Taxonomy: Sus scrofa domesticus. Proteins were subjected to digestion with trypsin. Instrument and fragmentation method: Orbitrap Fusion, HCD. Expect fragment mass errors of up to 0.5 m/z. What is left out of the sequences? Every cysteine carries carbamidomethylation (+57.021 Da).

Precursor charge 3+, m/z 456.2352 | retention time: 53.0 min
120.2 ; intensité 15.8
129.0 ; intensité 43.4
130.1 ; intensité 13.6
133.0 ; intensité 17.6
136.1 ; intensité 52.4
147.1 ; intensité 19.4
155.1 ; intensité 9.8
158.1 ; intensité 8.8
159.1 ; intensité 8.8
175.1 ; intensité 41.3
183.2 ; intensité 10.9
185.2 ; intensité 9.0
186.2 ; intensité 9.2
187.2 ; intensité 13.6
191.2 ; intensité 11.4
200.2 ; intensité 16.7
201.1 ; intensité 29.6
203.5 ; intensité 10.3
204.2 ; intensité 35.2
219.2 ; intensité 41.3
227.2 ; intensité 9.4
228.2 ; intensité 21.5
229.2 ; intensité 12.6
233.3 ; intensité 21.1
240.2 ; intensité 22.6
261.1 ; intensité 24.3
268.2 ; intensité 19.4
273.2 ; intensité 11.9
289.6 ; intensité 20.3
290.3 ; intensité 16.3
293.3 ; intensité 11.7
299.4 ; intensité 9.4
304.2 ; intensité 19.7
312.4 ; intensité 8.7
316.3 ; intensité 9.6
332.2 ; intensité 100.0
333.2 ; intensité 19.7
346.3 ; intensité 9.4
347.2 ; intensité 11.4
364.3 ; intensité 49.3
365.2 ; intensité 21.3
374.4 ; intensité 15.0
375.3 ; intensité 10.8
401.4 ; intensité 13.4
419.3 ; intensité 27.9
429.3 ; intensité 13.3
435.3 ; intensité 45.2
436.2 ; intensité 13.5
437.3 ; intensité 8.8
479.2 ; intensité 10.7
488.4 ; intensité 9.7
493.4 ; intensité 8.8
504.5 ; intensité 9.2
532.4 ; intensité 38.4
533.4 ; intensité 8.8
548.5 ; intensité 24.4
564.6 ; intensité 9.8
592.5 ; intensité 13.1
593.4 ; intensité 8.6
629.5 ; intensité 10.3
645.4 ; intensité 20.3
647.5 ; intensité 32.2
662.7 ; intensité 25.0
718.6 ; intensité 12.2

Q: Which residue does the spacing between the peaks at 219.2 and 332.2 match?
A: The gap equals 113.0 and corresponds to leucine or isoleucine (L/I), which has a residue mass of 113.1.

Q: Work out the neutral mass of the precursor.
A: (m/z − 1.00728) × 3 = 1365.684 Da.

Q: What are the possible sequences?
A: M[Oxidation]AIPYLNLACGK, secure

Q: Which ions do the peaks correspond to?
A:
136.1  imm. Y
186.2  y2-H2O
187.2  y2-NH3
201.1  b2-H2O
204.2  y2
219.2  b2
304.2  a3
332.2  b3
347.2  y3-NH3
364.3  y3
429.3  b4
435.3  y4
436.2  y4 13C
548.5  y5
592.5  b5

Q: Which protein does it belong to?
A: Major seminal plasma glycoprotein PSP-II (P35496), residues 65 to 76 (shared; other genes: 3).